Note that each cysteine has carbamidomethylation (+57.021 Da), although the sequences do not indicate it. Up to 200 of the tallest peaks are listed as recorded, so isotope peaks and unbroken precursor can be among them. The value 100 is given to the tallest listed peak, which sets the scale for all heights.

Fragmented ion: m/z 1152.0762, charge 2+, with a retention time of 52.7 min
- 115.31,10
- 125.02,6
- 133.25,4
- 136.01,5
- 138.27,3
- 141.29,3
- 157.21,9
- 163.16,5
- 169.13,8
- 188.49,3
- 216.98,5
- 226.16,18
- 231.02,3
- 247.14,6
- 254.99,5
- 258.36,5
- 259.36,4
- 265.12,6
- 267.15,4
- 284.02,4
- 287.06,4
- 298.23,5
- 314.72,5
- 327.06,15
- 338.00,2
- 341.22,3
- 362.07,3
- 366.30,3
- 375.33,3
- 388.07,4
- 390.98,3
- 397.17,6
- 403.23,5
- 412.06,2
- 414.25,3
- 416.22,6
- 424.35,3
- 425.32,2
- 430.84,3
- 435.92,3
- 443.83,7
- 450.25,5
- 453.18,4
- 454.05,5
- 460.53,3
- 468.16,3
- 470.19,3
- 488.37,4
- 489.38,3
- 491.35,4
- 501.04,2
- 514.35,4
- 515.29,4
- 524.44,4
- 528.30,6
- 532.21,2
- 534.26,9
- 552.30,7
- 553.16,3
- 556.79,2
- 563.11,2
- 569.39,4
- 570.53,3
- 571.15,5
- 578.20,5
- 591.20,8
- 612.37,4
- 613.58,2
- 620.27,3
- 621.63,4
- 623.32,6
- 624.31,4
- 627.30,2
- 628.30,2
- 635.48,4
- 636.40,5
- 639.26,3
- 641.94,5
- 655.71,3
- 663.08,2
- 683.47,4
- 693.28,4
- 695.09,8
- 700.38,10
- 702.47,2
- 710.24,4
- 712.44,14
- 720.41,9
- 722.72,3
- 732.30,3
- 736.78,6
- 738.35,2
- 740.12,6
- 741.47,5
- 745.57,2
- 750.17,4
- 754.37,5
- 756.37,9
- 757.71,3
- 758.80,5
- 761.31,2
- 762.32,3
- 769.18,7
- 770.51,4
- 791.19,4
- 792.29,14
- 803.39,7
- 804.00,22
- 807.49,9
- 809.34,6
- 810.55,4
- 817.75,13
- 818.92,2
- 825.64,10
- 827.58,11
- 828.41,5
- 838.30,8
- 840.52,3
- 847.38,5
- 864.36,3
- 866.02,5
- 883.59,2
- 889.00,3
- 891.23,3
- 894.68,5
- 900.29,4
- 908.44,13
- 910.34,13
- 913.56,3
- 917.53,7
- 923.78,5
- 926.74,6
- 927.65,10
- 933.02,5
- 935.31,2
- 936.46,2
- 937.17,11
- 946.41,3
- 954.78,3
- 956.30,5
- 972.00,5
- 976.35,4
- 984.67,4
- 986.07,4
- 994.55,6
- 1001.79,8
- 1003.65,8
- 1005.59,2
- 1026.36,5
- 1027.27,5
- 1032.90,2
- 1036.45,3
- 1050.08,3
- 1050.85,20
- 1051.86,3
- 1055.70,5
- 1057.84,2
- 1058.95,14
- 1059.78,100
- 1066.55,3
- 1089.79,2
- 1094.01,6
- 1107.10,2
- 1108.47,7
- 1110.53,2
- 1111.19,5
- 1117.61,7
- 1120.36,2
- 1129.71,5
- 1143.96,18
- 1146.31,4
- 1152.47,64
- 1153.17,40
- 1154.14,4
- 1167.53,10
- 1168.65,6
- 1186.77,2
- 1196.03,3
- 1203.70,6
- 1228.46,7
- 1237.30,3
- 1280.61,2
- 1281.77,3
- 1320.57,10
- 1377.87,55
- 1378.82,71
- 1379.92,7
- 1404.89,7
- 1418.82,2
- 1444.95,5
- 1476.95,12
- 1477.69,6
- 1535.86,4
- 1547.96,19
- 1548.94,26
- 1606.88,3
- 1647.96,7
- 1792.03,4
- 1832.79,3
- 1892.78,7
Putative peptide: ADPQTGSVAVPIHQTTSYQFR
Confidence: probable
PTMs: none
Calculated mass: 2302.1342 Da
Precursor mass error: +1.6 ppm
Bonds covered: 6 of 20
Neutral mass: 2302.138 Da
Fragment assignments:
  1377.87 y11
  1547.96 y13
  1476.95 y12
  827.58 b9
  927.65 b18²⁺
  700.38 y5
  1167.53 y9
  157.21 y1-H2O
  756.37 b8
  1001.79 y18-H2O²⁺
  169.13 b2-H2O
  552.30 b6-H2O
  1168.65 y9 13C
  828.41 b9 13C
  683.47 y5-NH3
  553.16 b6-H2O 13C

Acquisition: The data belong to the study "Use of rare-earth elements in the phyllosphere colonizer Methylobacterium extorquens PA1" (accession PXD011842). The sample comes from Methylorubrum extorquens PA1. For digestion, trypsin was used. Instrument: Orbitrap Fusion (fragmentation by HCD). Low-resolution MS/MS; allow 0.5 m/z on fragment masses.